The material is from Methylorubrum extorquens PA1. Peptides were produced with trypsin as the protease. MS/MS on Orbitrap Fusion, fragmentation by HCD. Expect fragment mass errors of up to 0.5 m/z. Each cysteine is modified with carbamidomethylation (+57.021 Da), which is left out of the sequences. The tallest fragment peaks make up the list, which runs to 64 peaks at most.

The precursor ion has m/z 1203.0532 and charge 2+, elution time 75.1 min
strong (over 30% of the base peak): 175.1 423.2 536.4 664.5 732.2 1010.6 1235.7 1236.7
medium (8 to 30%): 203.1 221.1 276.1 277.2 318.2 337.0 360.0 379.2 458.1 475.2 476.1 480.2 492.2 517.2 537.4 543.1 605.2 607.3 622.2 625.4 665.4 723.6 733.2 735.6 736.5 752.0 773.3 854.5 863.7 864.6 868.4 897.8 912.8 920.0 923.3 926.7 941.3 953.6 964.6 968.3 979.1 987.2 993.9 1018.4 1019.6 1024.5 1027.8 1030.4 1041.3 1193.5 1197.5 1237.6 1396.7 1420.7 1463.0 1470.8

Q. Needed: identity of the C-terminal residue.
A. R, arginine.

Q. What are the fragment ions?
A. 175.1 = y1 +R | 276.1 = y2 +T | 423.2 = y3 +F | 536.4 = y4 +I | 664.5 = y5 +Q | 735.6 = y6 +A | 863.7 = y7 +Q | 1010.6 = y8 +F | 1235.7 = y10 +PQ | 1420.7 = y12 +GQ | 318.2 = b3 +VMS | 625.4 = b6 +YGS | 607.3 = b6-H2O | 1024.5 = b11-H2O | 203.1 = a2 | 537.4 = y4 M+1 | 665.4 = y5 M+1 | 864.6 = y7 M+1 | 1236.7 = y10 M+1

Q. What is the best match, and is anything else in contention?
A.
- VMSYGSMGGDGQPQFQAQIFTR [99%]

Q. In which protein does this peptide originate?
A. Gamma-glutamyltransferase (KEC54_05900, A0AAX3WKK1), residues 418 to 439; the same sequence is also encoded elsewhere (other genes: 1).

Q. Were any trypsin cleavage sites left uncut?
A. No.

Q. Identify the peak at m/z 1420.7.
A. m/z 1420.7 = y12; the last 12 residues (GQPQFQAQIFTR), charge 1+.